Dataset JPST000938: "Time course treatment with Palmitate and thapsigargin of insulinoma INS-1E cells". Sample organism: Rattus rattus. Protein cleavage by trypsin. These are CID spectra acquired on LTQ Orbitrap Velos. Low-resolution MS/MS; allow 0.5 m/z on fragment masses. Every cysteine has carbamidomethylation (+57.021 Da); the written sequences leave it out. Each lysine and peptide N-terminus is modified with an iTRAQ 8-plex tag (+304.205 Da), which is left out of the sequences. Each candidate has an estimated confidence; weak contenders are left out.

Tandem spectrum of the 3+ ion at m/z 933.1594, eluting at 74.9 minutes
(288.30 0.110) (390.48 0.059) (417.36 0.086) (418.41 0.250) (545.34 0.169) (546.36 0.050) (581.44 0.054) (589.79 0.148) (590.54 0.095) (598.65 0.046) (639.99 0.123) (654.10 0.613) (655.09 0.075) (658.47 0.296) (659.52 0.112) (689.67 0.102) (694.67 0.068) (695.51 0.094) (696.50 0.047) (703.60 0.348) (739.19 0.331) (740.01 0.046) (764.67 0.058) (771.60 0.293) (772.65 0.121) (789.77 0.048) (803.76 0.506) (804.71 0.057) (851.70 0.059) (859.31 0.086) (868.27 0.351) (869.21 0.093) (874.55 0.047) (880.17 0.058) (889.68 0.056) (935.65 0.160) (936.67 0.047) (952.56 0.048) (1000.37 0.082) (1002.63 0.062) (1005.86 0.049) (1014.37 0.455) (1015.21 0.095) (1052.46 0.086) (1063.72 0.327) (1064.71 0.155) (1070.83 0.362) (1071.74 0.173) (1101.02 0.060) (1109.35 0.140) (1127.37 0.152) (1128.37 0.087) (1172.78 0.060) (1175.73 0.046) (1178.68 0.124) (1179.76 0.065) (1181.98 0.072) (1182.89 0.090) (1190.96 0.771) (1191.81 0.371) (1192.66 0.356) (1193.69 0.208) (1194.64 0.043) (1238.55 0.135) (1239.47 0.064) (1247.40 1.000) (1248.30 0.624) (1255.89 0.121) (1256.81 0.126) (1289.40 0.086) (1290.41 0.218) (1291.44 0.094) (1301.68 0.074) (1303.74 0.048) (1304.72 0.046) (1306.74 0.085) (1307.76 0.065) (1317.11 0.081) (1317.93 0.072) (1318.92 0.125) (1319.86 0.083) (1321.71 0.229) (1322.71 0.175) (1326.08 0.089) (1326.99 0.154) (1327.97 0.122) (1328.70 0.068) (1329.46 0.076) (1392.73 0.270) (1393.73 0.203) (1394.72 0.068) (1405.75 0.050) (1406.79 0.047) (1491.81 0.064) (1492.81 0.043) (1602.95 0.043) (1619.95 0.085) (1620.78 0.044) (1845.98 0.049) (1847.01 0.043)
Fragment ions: y2 +LR at 288.30, y3 +E at 417.36, y4 +Q at 545.34, y5 +L at 658.47, y6 +L at 771.60, y8 +EY at 1063.72, y9 +E at 1192.66, y10 +E at 1321.71, y11 +A at 1392.73, y12 +V at 1491.81, y13 +Q at 1619.95, y17^2 at 1052.46, y18^2 +N at 1109.35, b1 +L at 418.41, b2 +Y at 581.44, b3 +N at 695.51, b4 +R at 851.70, b5 +T at 952.56, b7 +PE at 1178.68, b7^2 at 589.79, b8 +Q at 1306.74, b8^2 at 654.10, b9 +V at 1405.75, b9^2 at 703.60, b10^2 +A at 739.19, b11^2 +E at 803.76, b12^2 +E at 868.27, b14^2 +EY at 1014.37, b15^2 +L at 1070.83, b16^2 +L at 1127.37, b18^2 +QE at 1255.89, y9-NH3 at 1175.73, y13-NH3 at 1602.95, b5-NH3 at 935.65, a1 at 390.48, y19^2 or b17^2 at 1190.96, y4 13C at 546.36, y5 13C at 659.52, b3 13C at 696.50, y6 13C at 772.65, b5-NH3 13C at 936.67, y8 13C at 1064.71, b7 13C at 1179.76, y9 13C at 1193.69, b8 13C at 1307.76, y10 13C at 1322.71, y11 13C at 1393.73, b9 13C at 1406.79, y12 13C at 1492.81, y13 13C at 1620.78
Proposed peptide: LYNRTPEQVAEEEYLLQELR
Certainty: almost certain, 99%
Chemical formula: C117[13C]7H197N32[15N]O40; Precursor error: -1.3 ppm; Share of listed intensity explained: 61%